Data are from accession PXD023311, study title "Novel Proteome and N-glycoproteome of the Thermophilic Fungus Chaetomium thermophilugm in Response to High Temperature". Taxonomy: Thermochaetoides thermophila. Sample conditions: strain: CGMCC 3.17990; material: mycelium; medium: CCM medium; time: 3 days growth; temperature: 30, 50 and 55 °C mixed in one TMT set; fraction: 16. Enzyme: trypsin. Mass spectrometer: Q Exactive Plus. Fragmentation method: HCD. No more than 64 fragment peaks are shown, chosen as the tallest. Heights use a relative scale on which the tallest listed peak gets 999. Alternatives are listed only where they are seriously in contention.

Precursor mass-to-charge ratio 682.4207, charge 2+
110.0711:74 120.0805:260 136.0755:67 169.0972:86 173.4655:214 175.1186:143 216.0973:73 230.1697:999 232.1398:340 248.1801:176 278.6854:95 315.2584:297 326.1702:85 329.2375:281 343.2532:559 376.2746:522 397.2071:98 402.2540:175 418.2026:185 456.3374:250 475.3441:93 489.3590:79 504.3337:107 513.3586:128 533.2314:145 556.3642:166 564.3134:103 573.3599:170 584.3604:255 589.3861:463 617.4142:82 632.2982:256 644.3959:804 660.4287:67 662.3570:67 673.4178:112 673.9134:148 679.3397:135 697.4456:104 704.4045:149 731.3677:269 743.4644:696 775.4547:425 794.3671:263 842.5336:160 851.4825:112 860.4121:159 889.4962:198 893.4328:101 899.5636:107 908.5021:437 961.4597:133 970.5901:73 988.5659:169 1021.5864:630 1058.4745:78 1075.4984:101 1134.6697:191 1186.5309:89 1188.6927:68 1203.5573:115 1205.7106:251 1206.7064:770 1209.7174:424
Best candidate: [TMT6plex]-ILGFDNVK[TMT6plex], probability 0.99
Mods: a TMT 6/10/11-plex tag on the N-terminus and a TMT 6/10/11-plex tag on K8
Chemical formula: C58[13C]8H108N12[15N]2O16
Precursor error: -0.6 ppm
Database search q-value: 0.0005
Taxon: Chaetomium thermophilum
Order not fixed by the main ion series: none
Interpreted peaks: 230.1697 tag ion, 1021.5864 y7, 343.2532 b1, 376.2746 y1, 589.3861 y3, 908.5021 y6, 775.4547 b5, 315.2584 a1, 120.0805 Imm-F, 456.3374 b2, 889.4962 b6, 988.5659 b7, 673.9134 precursor-NH3 2+, 513.3586 b3, 673.4178 precursor-H2O 2+, 851.4825 y5, 475.3441 y2, 660.4287 b4